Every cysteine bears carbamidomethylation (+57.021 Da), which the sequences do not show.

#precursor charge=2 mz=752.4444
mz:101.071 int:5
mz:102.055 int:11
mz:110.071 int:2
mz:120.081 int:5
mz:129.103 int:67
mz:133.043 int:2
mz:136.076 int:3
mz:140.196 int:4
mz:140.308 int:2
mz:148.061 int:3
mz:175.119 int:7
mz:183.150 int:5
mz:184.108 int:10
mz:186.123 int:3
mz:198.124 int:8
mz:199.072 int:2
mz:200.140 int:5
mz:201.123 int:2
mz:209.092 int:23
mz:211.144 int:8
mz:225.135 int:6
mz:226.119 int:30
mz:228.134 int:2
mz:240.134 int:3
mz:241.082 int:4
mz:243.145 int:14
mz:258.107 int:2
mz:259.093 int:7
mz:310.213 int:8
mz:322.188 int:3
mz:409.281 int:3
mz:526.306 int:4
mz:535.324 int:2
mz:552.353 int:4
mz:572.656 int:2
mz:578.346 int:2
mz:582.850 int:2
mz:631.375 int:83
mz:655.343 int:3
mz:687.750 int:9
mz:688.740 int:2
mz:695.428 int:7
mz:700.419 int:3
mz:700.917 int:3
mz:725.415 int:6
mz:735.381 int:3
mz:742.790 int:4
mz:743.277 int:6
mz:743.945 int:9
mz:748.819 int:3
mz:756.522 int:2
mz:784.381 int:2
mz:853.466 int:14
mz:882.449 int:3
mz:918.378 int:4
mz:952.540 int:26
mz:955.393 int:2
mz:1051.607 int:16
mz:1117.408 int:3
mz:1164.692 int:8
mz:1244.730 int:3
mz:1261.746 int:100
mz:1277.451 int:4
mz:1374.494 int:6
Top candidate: NKPLVVQFQKFR, very high, 99%
Mods: none
Error: +1.4 ppm
Matched intensity: 61%
Cleavages seen: 10 of 11
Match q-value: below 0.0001
Observed mass: 1502.874 Da
Residues whose order the peaks leave open: Q9-K10
Identified fragments: y10 (1261.746), y10++ (631.375), b2-NH3 (226.119), y7 (952.540), y8 (1051.607), b2 (243.145), y6 (853.466), y9 (1164.692), int. PLV (310.213), int. PL (211.144), y1 (175.119), y11++ (695.428), y5 (725.415), b2-H2O (225.135), imm Q (101.071), int. PL-CO (183.150), imm F (120.081), int. VQ-CO (200.140), y8++ (526.306), b5 (552.353), y2 (322.188), int. PLVV (409.281), y4 (578.346), y9++ (582.850), b5-NH3 (535.324), int. VQ (228.134)

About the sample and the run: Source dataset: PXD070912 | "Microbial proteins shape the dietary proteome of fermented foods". Sample conditions: material: tempeh; extract: SDS lysate, S-Trap tryptic peptides. The digest was prepared with trypsin. Fragmentation by HCD; spectra measured on Orbitrap Exploris 480.